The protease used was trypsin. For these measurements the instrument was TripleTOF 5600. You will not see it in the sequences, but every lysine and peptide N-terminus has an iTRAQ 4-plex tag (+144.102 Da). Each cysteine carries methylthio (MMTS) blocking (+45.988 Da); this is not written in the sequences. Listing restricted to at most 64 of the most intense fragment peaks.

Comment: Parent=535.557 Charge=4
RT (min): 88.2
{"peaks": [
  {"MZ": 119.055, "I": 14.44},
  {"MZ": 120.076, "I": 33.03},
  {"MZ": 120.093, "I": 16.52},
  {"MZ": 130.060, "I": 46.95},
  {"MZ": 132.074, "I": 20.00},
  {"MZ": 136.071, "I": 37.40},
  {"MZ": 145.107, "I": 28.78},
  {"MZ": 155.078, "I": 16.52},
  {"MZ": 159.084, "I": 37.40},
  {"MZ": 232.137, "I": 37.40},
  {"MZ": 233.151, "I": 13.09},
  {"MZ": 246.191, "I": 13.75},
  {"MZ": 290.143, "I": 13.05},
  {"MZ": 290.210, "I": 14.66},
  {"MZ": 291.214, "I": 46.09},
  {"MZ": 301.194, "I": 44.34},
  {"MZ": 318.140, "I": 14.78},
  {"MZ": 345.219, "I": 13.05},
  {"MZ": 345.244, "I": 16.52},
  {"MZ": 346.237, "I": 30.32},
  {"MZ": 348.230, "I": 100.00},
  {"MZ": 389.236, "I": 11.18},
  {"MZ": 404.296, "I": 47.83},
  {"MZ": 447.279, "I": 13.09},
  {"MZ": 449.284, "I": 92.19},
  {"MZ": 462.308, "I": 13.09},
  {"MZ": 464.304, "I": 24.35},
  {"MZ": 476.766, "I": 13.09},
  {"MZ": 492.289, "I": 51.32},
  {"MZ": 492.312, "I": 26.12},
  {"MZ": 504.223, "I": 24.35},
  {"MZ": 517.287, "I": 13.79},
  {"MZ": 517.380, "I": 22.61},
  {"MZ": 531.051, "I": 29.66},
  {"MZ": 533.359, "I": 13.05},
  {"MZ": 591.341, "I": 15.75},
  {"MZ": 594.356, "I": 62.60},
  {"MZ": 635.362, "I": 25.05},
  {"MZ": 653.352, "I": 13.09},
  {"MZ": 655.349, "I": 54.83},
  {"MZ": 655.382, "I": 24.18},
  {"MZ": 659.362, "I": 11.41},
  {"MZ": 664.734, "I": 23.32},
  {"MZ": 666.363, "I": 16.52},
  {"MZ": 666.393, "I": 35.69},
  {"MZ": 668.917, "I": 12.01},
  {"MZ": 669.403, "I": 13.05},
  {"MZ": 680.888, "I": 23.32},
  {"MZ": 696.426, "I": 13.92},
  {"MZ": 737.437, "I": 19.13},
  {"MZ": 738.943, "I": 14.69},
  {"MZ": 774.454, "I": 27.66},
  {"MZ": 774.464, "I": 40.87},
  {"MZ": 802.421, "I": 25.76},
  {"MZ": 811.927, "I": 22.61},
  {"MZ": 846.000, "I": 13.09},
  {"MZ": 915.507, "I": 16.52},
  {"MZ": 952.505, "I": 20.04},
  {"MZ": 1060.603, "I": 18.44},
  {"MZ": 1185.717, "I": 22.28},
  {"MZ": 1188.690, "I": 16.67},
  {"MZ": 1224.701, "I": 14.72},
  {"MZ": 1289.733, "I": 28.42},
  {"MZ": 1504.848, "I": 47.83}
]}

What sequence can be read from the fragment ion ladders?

Given a precursor m/z of 535.557 and a charge of 4+, the neutral mass equals 2138.199 Da.

Starting from water plus a proton (19.018), the y series reads from the C-terminus:
y1 291.214: +272.196 = K(+144.10)
y2 348.230: +57.016 = G
y3 449.284: +101.054 = T
y4 635.362: +186.078 = W
y ion 952.505: +317.143 = a stretch of undetermined residues
y ion 1224.701: +272.196 = K(+144.10)
Subtract the last y ion from the whole peptide (MH+): 914.51 = a stretch of undetermined residues

The b-ion series, read from the N-terminus, with a start of 1.007 (one proton):
b1 232.137: +231.130 = S with the terminal +144.10
b2 345.219: +113.082 = L/I
b3 492.289: +147.070 = F
b4 655.349: +163.060 = Y
b5 802.421: +147.072 = F
b6 915.507: +113.086 = L/I
b ion 1504.848: +589.341 = a stretch of undetermined residues

Sequence with mass gaps: SLFYFLK[317.143]WTGK. Leu and Ile weigh the same, so both are written L.

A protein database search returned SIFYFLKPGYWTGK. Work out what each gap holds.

PGY accounts for the 317.143 gap (calc. 317.138).
Peptide mass: 2138.193 Da (calculated).

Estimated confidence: 99%
Assigned peaks: 291.214 y(1); 348.230 y(2); 449.284 y(3); 635.362 y(4); 952.505 y(7); 1224.701 y(8); 669.403 y(9)++; 232.137 b(1); 345.219 b(2); 492.289 b(3); 655.349 b(4); 802.421 b(5); 915.507 b(6); 594.356 b(7)++; 1504.848 b(10); 464.304 a(3); 531.051 prec-H2O++++; 504.223 int(PGYW); 533.359 int(FLK)